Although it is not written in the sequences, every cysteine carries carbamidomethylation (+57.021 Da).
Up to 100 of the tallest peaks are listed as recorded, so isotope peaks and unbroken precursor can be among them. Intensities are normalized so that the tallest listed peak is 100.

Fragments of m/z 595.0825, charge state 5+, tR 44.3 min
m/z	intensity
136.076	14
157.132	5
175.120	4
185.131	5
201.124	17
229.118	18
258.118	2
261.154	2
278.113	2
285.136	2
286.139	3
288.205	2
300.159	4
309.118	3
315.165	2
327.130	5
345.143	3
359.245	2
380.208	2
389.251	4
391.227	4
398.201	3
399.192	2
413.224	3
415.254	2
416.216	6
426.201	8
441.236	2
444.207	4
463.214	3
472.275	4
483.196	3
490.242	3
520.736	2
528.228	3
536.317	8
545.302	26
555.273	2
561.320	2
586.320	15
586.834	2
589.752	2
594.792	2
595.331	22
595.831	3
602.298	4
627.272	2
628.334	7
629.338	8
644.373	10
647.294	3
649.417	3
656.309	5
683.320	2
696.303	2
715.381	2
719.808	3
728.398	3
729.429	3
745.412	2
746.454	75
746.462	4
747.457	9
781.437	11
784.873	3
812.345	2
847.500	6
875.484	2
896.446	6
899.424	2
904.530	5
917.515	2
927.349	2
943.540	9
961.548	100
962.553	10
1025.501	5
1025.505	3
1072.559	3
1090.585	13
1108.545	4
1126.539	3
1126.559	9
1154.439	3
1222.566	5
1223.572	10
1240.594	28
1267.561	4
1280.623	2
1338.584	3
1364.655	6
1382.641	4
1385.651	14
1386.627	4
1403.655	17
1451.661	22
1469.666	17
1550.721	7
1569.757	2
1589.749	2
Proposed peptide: IAIDAGFHHFDSASVYNTEDHVGEAIR
Reliability: high, 99%
Modified residues: none
Calculated mass: 2970.3896 Da
Mass error: -4.5 ppm
Intensity explained: 36%
Measured neutral mass: 2970.376 Da
Order not fixed by the main ion series: I1-A2, I3-D4, A5-F10, D11-S12, G23-E24
Matched peaks: y11 (1240.594); y5 (545.302); b14-H2O (1451.661); b14 (1469.666); y12 (1403.655); y12-H2O (1385.651); Y immonium (136.076); y7 (781.437); y11-NH3 (1223.572); y6 (644.373); b15-H2O (1550.721); b13-H2O (1364.655); y8 (896.446); y9 (1025.501); b12(2+) (656.309); y11-H2O (1222.566); b2 (185.131); internal-NTE-H2O (327.130); a2 (157.132); internal-AID (300.159); y12-NH3 (1386.627); y1 (175.120); y10-H2O (1108.545); b13 (1382.641); y7(2+) (391.227); internal-NTE (345.143); b15(2+) (784.873); y10 (1126.539); b4 (413.224); b12-H2O(2+) (647.294); internal-VGE (286.139); y2 (288.205); y3 (359.245); b10(2+) (555.273); y7(3+) (261.154); y14 (1589.749)

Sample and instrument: Digestion: trypsin.